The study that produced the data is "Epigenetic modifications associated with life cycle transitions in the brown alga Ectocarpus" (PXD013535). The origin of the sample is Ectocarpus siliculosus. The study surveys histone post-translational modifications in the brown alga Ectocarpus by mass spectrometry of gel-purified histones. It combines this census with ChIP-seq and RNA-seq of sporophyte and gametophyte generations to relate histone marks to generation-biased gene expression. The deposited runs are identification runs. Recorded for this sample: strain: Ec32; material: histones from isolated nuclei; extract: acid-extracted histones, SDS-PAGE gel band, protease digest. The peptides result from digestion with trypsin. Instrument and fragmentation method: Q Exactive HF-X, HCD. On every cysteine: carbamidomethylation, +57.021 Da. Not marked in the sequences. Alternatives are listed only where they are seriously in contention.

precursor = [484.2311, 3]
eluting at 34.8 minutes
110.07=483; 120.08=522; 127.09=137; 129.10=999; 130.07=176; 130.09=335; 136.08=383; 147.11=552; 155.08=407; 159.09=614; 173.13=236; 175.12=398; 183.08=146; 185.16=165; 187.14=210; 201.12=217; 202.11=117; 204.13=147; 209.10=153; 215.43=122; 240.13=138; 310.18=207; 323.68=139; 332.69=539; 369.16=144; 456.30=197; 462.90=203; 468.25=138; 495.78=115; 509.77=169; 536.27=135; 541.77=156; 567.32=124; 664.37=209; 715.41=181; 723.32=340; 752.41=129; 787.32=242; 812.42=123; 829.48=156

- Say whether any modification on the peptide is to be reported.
  Yes, record cyclisation to pyroglutamate on the N-terminus and oxidation on M4.

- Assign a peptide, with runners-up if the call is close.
  - [-17.0265]-QAWM[+15.9949]RDPEKYK	99%

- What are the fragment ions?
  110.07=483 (?); 120.08=522 (?); 127.09=137 (?); 129.10=999 (y1-H2O); 130.07=176 (?); 130.09=335 (y1-NH3); 136.08=383 (Y immonium); 147.11=552 (y1); 155.08=407 (a2); 159.09=614 (W immonium); 173.13=236 (?); 175.12=398 (?); 183.08=146 (b2); 185.16=165 (?); 187.14=210 (?); 201.12=217 (?); 202.11=117 (?); 204.13=147 (?); 209.10=153 (?); 215.43=122 (?); 240.13=138 (?); 310.18=207 (y2); 323.68=139 (y5-H2O^2); 332.69=539 (y5^2); 369.16=144 (b3); 456.30=197 (?); 462.90=203 (precursor-CH4SO^3); 468.25=138 (y7^2); 495.78=115 (?); 509.77=169 (y8-CH4SO^2); 536.27=135 (?); 541.77=156 (y8^2); 567.32=124 (y4); 664.37=209 (y5); 715.41=181 (?); 723.32=340 (b6-CH4SO); 752.41=129 (?); 787.32=242 (b6); 812.42=123 (?); 829.48=156 (?)

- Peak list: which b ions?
  b2, b3 and b6.

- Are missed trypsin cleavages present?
  2, after R5 and K9.